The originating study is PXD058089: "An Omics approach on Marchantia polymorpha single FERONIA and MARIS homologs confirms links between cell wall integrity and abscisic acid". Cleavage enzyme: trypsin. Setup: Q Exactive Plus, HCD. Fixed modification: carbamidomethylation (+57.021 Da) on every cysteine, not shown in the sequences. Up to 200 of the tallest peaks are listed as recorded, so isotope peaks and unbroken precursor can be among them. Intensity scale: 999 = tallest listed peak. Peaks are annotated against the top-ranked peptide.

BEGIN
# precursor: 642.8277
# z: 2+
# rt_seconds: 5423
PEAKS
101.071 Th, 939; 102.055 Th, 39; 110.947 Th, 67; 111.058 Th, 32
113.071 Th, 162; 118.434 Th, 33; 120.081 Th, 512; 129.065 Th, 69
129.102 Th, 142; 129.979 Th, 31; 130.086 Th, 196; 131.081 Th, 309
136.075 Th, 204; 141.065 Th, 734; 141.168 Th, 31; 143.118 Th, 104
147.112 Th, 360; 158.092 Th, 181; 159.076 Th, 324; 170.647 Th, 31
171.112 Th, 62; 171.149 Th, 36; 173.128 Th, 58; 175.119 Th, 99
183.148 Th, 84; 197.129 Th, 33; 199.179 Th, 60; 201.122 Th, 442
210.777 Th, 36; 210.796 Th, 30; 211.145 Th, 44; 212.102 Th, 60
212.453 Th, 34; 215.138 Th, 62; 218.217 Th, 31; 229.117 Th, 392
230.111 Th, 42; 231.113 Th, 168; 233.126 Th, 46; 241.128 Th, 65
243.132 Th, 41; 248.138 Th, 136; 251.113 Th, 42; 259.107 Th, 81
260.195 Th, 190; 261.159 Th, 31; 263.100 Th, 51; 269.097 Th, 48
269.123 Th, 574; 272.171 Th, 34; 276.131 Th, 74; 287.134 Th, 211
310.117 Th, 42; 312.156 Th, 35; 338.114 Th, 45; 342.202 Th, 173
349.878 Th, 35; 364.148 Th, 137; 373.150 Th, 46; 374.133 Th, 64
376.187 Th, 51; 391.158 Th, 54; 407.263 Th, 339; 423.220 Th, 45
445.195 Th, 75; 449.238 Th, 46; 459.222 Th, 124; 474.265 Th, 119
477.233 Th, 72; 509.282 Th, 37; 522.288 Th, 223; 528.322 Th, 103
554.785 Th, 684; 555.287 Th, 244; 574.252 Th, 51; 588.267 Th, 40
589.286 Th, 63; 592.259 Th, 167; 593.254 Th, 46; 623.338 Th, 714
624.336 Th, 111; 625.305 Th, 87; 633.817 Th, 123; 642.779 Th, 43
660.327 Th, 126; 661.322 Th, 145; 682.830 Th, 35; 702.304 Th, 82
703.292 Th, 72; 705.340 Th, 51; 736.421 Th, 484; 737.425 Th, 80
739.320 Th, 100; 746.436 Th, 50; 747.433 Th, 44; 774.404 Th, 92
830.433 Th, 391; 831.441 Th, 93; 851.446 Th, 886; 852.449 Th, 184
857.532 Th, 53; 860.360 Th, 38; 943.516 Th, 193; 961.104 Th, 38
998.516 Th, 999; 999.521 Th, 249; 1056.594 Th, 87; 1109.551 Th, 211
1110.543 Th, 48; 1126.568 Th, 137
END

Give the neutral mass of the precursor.
Neutral mass = 2 × (m/z − 1.00728) = 1283.641 Da.

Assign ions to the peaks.
147.11 (y1 +K); 260.20 (y2 +L); 407.26 (y3 +F); 522.29 (y4 +D); 623.34 (y5 +T); 736.42 (y6 +I); 851.45 (y7 +D); 998.52 (y8 +F); 1126.57 (y9 +Q); 159.08 (b2 +GT); 287.13 (b3 +Q); 129.10 (y1-18); 130.09 (y1-17); 1109.55 (y9-17); 554.79 (y9-18^2); 141.07 (b2-18); 269.12 (b3-18); 131.08 (a2); 633.82 (precursor-18^2); 197.13 (internal-IT-18); 212.10 (internal-TQ-18); 215.14 (internal-IT); 230.11 (internal-TQ); 248.14 (internal-QF-28); 261.16 (internal-FL); 263.10 (internal-FD); 276.13 (internal-QF); 364.15 (internal-TDF); 376.19 (internal-FDI); 391.16 (internal-QFD); 477.23 (internal-FDIT); 101.07 (Imm-Q); 120.08 (Imm-F); 555.29 (y9-18^2 13C); 624.34 (y5 13C); 737.43 (y6 13C); 852.45 (y7 13C); 999.52 (y8 13C)

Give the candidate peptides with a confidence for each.
GTQFDITDFLK (high)
Apparently also in the isolation window: DILLGLADGLER (2+), giving 175.12 (y1); 229.12 (b2); 342.20 (b3); 474.27 (y4); 660.33 (y6); 830.43 (y8); 943.52 (y9); 1056.59 (y10)